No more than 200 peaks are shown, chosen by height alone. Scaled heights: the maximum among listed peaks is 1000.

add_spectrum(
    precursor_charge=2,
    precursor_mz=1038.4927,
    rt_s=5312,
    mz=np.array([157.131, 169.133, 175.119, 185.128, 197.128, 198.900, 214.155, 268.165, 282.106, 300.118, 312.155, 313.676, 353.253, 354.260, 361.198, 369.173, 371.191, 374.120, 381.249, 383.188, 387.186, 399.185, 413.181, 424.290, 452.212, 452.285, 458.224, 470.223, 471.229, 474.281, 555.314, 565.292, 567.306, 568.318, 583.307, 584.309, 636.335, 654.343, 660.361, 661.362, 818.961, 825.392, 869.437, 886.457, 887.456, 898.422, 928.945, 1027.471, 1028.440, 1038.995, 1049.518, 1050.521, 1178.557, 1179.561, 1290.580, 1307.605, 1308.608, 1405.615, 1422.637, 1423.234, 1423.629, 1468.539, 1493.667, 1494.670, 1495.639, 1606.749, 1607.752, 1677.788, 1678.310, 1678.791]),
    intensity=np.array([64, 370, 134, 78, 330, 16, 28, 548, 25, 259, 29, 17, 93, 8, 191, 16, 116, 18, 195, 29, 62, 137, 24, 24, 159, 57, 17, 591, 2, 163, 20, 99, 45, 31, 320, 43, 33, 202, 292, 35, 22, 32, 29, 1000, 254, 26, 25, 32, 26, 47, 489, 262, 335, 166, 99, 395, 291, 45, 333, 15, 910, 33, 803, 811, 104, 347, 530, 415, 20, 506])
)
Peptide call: SDPVALADEEYPEWLWR
How sure: confident, 99%
Lower-ranked matches: nothing close
Modified residues: none
Elemental formula: C96H134N22O30
Calculated mass: 2074.9636 Da
Precursor mass error: +3.5 ppm
Source protein: Large ribosomal subunit protein mL54 (SMACR_02826, A0A8S9A3L6)
Protein positions: 97-113
Organism: Sordaria macrospora
Neutral mass: 2074.971 Da
Annotated peaks: int. PV-CO (169.133), y1 (175.119), int. AL (185.128), int. PV (197.128), int. PVA (268.165), b3-H2O (282.106), b3 (300.118), int. DPV (312.155), y2 (361.198), a4 (371.191), int. DEE (374.120), int. PVAL (381.249), b4 (399.185), int. PEW (413.181), b5-H2O (452.212), int. PVALA (452.285), b5 (470.223), b5 13C (471.229), y3 (474.281), a6 (555.314), b6-H2O (565.292), b6 (583.307), b6 13C (584.309), b7-H2O (636.335), b7 (654.343), y4 (660.361), y4 13C (661.362), y6-NH3 (869.437), y6 (886.457), y6 13C (887.456), b9 (898.422), y15-NH3(2+) (928.945), y7 (1049.518), y7 13C (1050.521), y8 (1178.557), y8 13C (1179.561), y9-NH3 (1290.580), y9 (1307.605), y9 13C (1308.608), y10-NH3 (1405.615), y10 (1422.637), y11 (1493.667), y11 13C (1494.670), y12 (1606.749), y12 13C (1607.752), y13 (1677.788), y13 13C (1678.791)

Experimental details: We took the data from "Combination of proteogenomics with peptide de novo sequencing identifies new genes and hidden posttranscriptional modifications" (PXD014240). Species of origin: Sordaria macrospora. Experimental condition: strain: R19027 (wild type); genotype: wild type; genome: PRJNA391581; material: mycelium; time: 7 days; medium: BMM liquid medium; method: trypsin digestion, pH 8. The protease here was trypsin.